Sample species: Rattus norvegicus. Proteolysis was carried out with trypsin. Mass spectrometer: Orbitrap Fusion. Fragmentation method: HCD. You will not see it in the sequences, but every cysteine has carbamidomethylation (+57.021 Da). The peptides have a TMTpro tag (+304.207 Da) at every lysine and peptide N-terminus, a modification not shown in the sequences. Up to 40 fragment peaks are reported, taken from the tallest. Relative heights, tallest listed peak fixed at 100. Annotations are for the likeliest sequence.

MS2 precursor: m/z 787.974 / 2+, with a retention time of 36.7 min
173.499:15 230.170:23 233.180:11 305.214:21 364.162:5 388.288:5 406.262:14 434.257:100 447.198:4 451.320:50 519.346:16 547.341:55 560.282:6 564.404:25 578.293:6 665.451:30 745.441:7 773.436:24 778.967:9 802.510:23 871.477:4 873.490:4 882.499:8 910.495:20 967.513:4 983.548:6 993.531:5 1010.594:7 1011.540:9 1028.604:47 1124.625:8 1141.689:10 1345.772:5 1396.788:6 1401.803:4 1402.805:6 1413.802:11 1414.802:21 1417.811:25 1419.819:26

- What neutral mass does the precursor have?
  From (m/z − 1.00728) × 2 we get 1573.933 Da.

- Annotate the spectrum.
  451.320 (y1 +K), 564.404 (y2 +L), 665.451 (y3 +T), 802.510 (y4 +H), 1028.604 (y6 +PE), 1141.689 (y7 +L), 434.257 (b1 +E), 547.341 (b2 +L), 773.436 (b4 +PE), 910.495 (b5 +H), 1011.540 (b6 +T), 1124.625 (b7 +L), 1010.594 (y6-H2O), 993.531 (b6-H2O), 406.262 (a1), 519.346 (a2), 745.441 (a4), 882.499 (a5), 983.548 (a6), 778.967 (parent-H2O^2), 364.162 (internal PEH), 578.293 (internal PEHTL), 305.214 (tag ion)

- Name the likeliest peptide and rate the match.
  ELPEHTLK
Reliability: almost certain, 99%

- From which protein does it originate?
  Vitamin D-binding protein (Gc, P04276), residues 277 to 284.

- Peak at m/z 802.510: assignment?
  Ion y4 is the peak at m/z 802.510: the last 4 residues (HTLK), charge 1+.

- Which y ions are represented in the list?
  y1, y2, y3, y4, y6 and y7.